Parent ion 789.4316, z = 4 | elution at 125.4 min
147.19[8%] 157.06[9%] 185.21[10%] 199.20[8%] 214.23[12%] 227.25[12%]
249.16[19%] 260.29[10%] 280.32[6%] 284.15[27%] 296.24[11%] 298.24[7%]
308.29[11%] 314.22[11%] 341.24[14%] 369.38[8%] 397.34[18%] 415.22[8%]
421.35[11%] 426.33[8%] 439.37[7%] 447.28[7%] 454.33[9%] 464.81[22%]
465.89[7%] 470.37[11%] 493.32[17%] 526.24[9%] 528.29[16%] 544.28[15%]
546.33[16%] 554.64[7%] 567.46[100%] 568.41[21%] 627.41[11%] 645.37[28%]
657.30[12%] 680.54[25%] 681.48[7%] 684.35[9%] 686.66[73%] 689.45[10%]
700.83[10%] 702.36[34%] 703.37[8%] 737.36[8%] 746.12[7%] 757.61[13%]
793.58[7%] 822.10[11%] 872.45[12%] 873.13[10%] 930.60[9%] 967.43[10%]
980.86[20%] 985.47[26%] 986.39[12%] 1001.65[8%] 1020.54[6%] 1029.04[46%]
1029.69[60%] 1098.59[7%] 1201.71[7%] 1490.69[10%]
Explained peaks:
mz,ion
147.19,y1 +K
260.29,y2 +L
470.37,y4 +PI
567.46,y5 +P
680.54,y6 +L
793.58,y7 +L
397.34,y7^2+
930.60,y8 +H
1001.65,y9 +A
1201.71,y11 +SL
822.10,y15^2+
872.45,y16^2+ +T
980.86,y18^2+ +SE
1029.04,y19^2+ +P
686.66,y19^3+
249.16,b2 +TM[+15.9949]
447.28,b4 +PT
546.33,b5 +V
645.37,b6 +V
702.36,b7 +G
464.81,b9^2+ +PE
985.47,b10 +G
493.32,b10^2+
1098.59,b11 +L
528.29,b5-H2O
627.41,b6-H2O
684.35,b7-H2O
967.43,b10-H2O
568.41,y5 isotope
681.48,y6 isotope
703.37,b7 isotope
986.39,b10 isotope
Call: TM[+15.9949]PTVVGPEGLPSETEIAQSLAHLLPPILK
Conf.: 0.99
Mods: oxidation on M2
Formula: C142H236N34O44S
Mass error: -0.7 ppm
Matched intensity: 63%
Backbone bonds with an ion: 20 of 29
Order taken from the database: T1-M2, P3-T4, P8-E9, S13-E14, E16-Q19, S20-L21, P27-I28

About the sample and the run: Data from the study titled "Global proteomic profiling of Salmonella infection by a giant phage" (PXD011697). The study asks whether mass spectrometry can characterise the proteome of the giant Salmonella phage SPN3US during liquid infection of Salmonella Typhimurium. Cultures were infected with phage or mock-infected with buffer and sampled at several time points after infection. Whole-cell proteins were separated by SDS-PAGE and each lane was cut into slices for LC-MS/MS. The sample: organism: Salmonella enterica serovar Typhimurium; material: cells; medium: M9CA medium with glucose. Peptides were generated by digestion with trypsin. Mass spectrometer used: Orbitrap Fusion Lumos. MS2 resolution: low (0.5 m/z tolerance).